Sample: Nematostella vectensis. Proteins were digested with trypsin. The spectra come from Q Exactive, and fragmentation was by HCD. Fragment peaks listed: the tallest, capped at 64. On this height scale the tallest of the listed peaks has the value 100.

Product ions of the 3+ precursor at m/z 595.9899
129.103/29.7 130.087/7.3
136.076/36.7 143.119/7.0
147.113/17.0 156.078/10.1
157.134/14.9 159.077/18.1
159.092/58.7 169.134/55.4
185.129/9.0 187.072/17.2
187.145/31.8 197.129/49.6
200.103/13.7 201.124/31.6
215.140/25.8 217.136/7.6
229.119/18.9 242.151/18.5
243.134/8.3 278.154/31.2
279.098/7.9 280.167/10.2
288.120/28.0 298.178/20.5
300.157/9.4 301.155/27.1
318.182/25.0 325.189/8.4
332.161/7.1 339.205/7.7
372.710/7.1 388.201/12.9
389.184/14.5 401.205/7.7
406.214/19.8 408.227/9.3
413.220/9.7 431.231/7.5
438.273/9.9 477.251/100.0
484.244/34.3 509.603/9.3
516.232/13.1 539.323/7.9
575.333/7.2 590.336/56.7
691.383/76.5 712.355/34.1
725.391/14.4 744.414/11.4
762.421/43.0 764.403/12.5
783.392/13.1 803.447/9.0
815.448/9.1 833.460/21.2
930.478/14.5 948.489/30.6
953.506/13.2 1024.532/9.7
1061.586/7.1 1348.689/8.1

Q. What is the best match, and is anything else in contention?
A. {"AGLPVTGEIDAATIAQMK": "99%"}

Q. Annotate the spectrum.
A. y1 147.11 | y2 278.15 | y3 406.21 | y4 477.25 | y5 590.34 | y6 691.38 | y7 762.42 | y8 833.46 | y9 948.49 | y13 1348.69 | b3 242.15 | b4 339.21 | b5 438.27 | b6 539.32 | b8 725.39 | b10 953.51 | b11 1024.53 | y1-H2O 129.10 | y1-NH3 130.09 | y3-H2O 388.20 | y3-NH3 389.18 | y7-H2O 744.41 | y7-H2O^2+ 372.71 | y8-H2O 815.45 | y8-H2O^2+ 408.23 | y9-H2O 930.48 | y15-NH3^2+ 764.40 | int(IA-CO) 157.13 | int(TG) 159.08 | int(PV-CO) 169.13 | int(IA) 185.13 | int(GE) 187.07 | int(TI-CO) 187.15 | int(PV) 197.13 | int(AQ) 200.10 | int(VT) 201.12 | int(TI) 215.14 | int(ID) 229.12 | int(EI) 243.13 | int(PVT-H2O) 280.17 | int(TGE) 288.12 | int(PVT) 298.18 | int(GEI) 300.16 | int(TGEI) 401.21 | int(PVTGE) 484.24

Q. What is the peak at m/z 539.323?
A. m/z 539.323 = b6; the first 6 residues (AGLPVT), charge 1+.

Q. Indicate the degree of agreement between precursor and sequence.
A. Using the theoretical m/z of 595.9854, one obtains an error of +7.6 ppm.

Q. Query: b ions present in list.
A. b3, b4, b5, b6, b8, b10 and b11.